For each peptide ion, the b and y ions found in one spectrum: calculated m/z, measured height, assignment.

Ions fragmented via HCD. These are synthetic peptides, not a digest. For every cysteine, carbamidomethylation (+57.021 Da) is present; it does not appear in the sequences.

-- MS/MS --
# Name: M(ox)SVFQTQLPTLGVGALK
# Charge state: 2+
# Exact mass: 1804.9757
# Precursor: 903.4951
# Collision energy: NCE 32
n,m/z (Th),norm. int.,label
1,147.113,0.05,y1
2,235.075,0.45,b2
3,260.197,0.05,y2
4,331.234,0.03,y3
5,334.143,0.72,b3
6,388.255,0.21,y4
7,481.212,0.08,b4
8,487.324,0.06,y5
9,544.345,0.23,y6
10,609.270,0.06,b5
11,657.429,0.06,y7
12,710.318,0.03,b6
13,758.477,0.04,y8
14,838.376,0.03,b7
15,855.530,1.00,y9
16,951.460,0.05,b8
17,968.614,0.29,y10
18,1096.672,0.14,y11
19,1197.720,0.32,y12
20,1325.779,0.13,y13
21,1472.847,0.14,y14

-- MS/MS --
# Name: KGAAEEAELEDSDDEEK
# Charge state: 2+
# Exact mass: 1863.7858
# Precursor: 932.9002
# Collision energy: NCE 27
n,m/z (Th),norm. int.,label
1,147.113,0.44,y1
2,276.155,0.45,y2
3,328.198,0.29,b4
4,405.198,0.48,y3
5,457.241,0.41,b5
6,520.225,0.66,y4
7,586.283,0.47,b6
8,657.320,0.51,b7
9,722.284,1.00,y6
10,730.805,0.12,b14^2
11,786.363,0.58,b8
12,837.311,0.48,y7
13,868.853,0.32,y16^2
14,899.447,0.55,b9
15,966.353,0.54,y8
16,1028.490,0.46,b10
17,1079.438,0.59,y9
18,1143.516,0.66,b11
19,1208.480,0.29,y10
20,1279.517,0.53,y11
21,1345.575,0.38,b13
22,1408.560,0.43,y12
23,1460.602,0.36,b14
24,1537.602,0.09,y13
25,1589.645,0.16,b15
26,1736.698,0.27,y16

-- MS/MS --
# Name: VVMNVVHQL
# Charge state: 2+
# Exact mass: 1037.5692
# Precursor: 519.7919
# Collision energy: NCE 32
n,m/z (Th),norm. int.,label
1,132.102,0.03,y1
2,199.144,0.78,b2
3,260.160,0.13,y2
4,330.185,0.03,b3
5,397.219,1.00,y3
6,444.228,0.19,b4
7,496.288,0.28,y4
8,543.296,0.06,b5
9,595.356,0.16,y5
10,709.399,0.45,y6
11,840.440,0.94,y7
12,939.508,0.16,y8

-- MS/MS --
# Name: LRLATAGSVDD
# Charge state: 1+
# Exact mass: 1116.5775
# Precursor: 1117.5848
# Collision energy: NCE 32
n,m/z (Th),norm. int.,label
1,270.192,0.09,b2
2,383.277,0.06,b3
3,454.314,0.06,b4
4,555.361,0.03,b5
5,563.231,0.04,y6
6,626.398,0.04,b6
7,683.420,0.05,b7
8,770.452,0.03,b8
9,869.520,0.04,b9
10,984.547,1.00,b10

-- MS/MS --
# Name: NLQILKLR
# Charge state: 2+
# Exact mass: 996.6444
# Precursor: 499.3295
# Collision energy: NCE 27
n,m/z (Th),norm. int.,label
1,175.119,0.13,y1
2,228.134,0.33,b2
3,288.203,0.13,y2
4,356.193,0.40,b3
5,385.766,0.40,y6^2
6,416.298,0.20,y3
7,442.308,0.40,y7^2
8,469.277,0.13,b4
9,529.382,0.53,y4
10,642.466,0.80,y5
11,770.525,1.00,y6

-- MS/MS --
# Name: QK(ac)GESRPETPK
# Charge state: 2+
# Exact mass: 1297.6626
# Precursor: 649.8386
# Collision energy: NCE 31
n,m/z (Th),norm. int.,label
1,147.113,0.10,y1
2,244.166,1.00,y2
3,299.171,0.31,b2
4,345.213,0.23,y3
5,528.259,0.05,b9^2
6,571.309,0.16,y5
7,576.786,0.28,b10^2
8,585.809,0.28,y10^2
9,814.442,0.21,y7
10,954.464,0.24,b8
11,1000.506,1.00,y9
12,1055.512,0.31,b9
13,1170.611,0.08,y10

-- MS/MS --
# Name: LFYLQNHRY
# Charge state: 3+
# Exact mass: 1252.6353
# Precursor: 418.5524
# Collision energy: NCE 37
n,m/z (Th),norm. int.,label
1,182.081,0.02,y1
2,238.124,0.04,y3^2
3,261.160,0.06,b2
4,295.146,0.03,y4^2
5,338.182,0.21,y2
6,359.175,0.06,y5^2
7,415.717,0.17,y6^2
8,424.223,0.02,b3
9,475.241,0.29,y3
10,497.249,0.06,y7^2
11,589.284,0.61,y4
12,717.343,1.00,y5
13,830.427,0.71,y6
14,993.490,0.12,y7

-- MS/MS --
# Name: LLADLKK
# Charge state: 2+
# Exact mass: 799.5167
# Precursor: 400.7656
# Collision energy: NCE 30
n,m/z (Th),norm. int.,label
1,147.113,0.14,y1
2,227.175,0.27,b2
3,275.208,0.17,y2
4,344.224,0.05,y6^2
5,388.292,0.25,y3
6,413.239,0.06,b4
7,503.319,0.13,y4
8,574.356,1.00,y5
9,687.440,0.45,y6

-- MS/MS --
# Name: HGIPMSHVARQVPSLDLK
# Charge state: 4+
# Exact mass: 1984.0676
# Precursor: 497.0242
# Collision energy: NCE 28
n,m/z (Th),norm. int.,label
1,147.113,0.23,y1
2,195.088,0.11,b2
3,260.197,0.86,y2
4,308.172,0.23,b3
5,336.700,0.05,y6^2
6,380.682,0.25,b7^2
7,405.224,0.07,b4
8,405.545,0.11,b11^3
9,430.216,0.09,b8^2
10,438.568,0.16,b12^3
11,454.933,0.09,y12^3
12,470.919,0.02,b13^3
13,483.944,0.02,y13^3
14,499.930,0.12,b14^3
15,536.265,0.09,b5
16,543.785,0.04,b10^2
17,559.975,0.18,y15^3
18,563.833,0.14,y10^2
19,575.340,0.04,y5
20,575.967,1.00,b16^3
21,607.814,0.11,b11^2
22,613.367,0.29,y11^2
23,623.297,0.12,b6
24,657.348,0.38,b12^2
25,672.393,0.16,y6
26,681.896,0.09,y12^2
27,725.412,0.12,y13^2
28,749.391,0.11,b14^2
29,760.356,0.02,b7
30,839.459,0.07,y15^2
31,863.446,0.14,b16^2

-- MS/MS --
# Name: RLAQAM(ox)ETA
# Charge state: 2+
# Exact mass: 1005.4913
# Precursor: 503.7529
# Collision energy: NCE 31
n,m/z (Th),norm. int.,label
1,191.103,0.36,y2
2,235.148,0.06,b4^2
3,270.192,0.05,b2
4,270.666,0.17,b5^2
5,320.145,0.02,y3
6,341.230,0.13,b3
7,344.184,0.19,b6^2
8,408.705,0.04,b7^2
9,459.229,0.12,b8^2
10,467.181,0.01,y4
11,469.288,0.45,b4
12,540.325,1.00,b5
13,687.361,0.64,b6
14,816.403,0.56,b7
15,917.451,0.03,b8

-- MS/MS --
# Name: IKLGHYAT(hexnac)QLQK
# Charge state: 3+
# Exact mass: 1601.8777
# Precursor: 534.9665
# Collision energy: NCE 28
n,m/z (Th),norm. int.,label
1,147.113,0.66,y1
2,242.186,1.00,b2
3,275.171,0.53,y2
4,355.270,0.45,b3
5,356.711,0.03,b6^2
6,388.255,0.44,y3
7,392.229,0.07,b7^2
8,412.292,0.15,b4
9,516.314,0.17,y4
10,549.351,0.70,b5
11,596.304,0.08,y8^2
12,681.357,0.19,y10^2
13,712.414,0.36,b6
14,745.404,0.36,y11^2
15,783.451,0.20,b7
16,820.441,0.03,y5
17,891.478,0.08,y6
18,1054.542,0.07,y7

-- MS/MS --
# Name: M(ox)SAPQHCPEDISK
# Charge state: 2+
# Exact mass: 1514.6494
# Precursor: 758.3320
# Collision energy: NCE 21
n,m/z (Th),norm. int.,label
1,147.113,0.18,y1
2,234.145,0.53,y2
3,235.075,0.41,b2
4,306.112,0.62,b3
5,347.229,0.38,y3
6,462.256,0.10,y4
7,531.223,0.08,b5
8,585.221,0.22,b10^2
9,605.780,1.00,y10^2
10,641.298,0.49,y11^2
11,668.282,0.33,b6
12,684.814,0.08,y12^2
13,685.279,0.18,b12^2
14,688.351,0.42,y6
15,828.313,0.40,b7
16,848.382,0.25,y7
17,985.441,0.20,y8
18,1054.408,0.18,b9
19,1169.435,0.43,b10
20,1210.552,0.81,y10
21,1282.519,0.36,b11
22,1369.551,0.11,b12

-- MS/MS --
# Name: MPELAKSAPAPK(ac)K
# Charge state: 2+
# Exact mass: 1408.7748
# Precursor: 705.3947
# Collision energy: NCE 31
n,m/z (Th),norm. int.,label
1,147.113,0.20,y1
2,229.101,0.12,b2
3,317.218,0.26,y2
4,358.143,0.36,b3
5,414.271,1.00,y3
6,471.227,0.18,b4
7,485.308,0.08,y4
8,526.827,0.09,y10^2
9,542.264,0.21,b5
10,582.361,0.69,y5
11,591.348,0.05,y11^2
12,632.342,0.11,b12^2
13,639.874,0.78,y12^2
14,653.398,0.16,y6
15,670.359,0.09,b6
16,740.430,0.48,y7
17,757.391,0.09,b7
18,868.525,0.39,y8
19,939.562,0.46,y9
20,996.518,0.35,b10
21,1052.646,0.24,y10
22,1093.571,0.03,b11
23,1278.742,0.09,y12

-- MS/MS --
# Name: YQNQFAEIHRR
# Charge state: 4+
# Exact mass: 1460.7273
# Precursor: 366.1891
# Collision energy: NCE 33
n,m/z (Th),norm. int.,label
1,175.119,0.30,y1
2,234.643,0.08,y3^2
3,291.185,0.25,y4^2
4,292.129,0.32,b2
5,331.220,0.01,y2
6,355.706,0.30,y5^2
7,391.225,1.00,y6^2
8,406.172,0.10,b3
9,464.759,0.15,y7^2
10,468.279,0.04,y3
11,534.231,0.05,b4
12,581.363,0.01,y4